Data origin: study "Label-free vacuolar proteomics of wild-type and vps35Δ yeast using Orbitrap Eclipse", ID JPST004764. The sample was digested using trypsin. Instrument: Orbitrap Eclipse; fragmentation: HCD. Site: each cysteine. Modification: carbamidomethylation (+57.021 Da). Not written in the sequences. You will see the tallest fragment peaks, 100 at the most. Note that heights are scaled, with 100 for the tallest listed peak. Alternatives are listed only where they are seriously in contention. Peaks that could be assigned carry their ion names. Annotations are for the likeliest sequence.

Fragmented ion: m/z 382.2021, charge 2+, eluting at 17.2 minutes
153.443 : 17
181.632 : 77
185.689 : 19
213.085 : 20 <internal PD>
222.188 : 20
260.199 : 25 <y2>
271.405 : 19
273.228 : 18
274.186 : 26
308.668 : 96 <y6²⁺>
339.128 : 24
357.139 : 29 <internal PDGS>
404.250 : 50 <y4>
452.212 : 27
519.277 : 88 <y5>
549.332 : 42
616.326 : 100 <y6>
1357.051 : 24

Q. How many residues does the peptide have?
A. 7 residues long.

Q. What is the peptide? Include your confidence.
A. FPDGSIK
ID confidence: 99%

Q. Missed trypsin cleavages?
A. The peptide contains none.

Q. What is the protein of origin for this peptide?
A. Importin subunit beta-1 (KAP95, Q06142), residues 813 to 819; it is shared, with other genes numbering 1.

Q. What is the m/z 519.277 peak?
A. The peak at m/z 519.277 comes from y5, that is, the last 5 residues (DGSIK), charge 1+.